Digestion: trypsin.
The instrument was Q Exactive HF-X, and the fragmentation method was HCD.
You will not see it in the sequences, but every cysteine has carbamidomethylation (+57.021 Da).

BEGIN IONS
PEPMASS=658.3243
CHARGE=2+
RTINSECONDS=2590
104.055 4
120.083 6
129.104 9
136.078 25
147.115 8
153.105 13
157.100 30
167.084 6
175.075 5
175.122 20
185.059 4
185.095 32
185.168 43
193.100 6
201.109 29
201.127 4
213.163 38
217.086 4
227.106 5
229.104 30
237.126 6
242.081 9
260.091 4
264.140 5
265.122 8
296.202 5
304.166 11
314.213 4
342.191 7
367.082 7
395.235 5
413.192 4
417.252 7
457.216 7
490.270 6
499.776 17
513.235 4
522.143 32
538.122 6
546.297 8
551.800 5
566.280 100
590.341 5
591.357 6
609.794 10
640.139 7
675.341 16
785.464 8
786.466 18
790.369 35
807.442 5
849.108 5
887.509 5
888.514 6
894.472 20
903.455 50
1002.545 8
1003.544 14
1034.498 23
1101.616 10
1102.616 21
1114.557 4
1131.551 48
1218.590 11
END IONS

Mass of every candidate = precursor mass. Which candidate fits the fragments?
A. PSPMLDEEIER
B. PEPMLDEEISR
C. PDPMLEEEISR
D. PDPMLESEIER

Answer A: PSPMLDEEIER. The number of matched b and y ions is 14 for A, 4 for B, 3 for C and 6 for D.

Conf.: confident, 99%
Explained peaks: [(104.055, "immonium M"), (157.100, "a2"), (167.084, "b2-H2O"), (175.122, "y1"), (185.095, "b2"), (201.109, "internal PM-CO"), (229.104, "internal PM"), (264.140, "b3-H2O"), (304.166, "y2"), (342.191, "internal PML"), (413.192, "b4"), (417.252, "y3"), (457.216, "internal PMLD"), (546.297, "y4"), (566.280, "y9^2"), (609.794, "y10^2"), (675.341, "y5"), (790.369, "y6"), (903.455, "y7"), (1034.498, "y8"), (1131.551, "y9"), (1218.590, "y10")]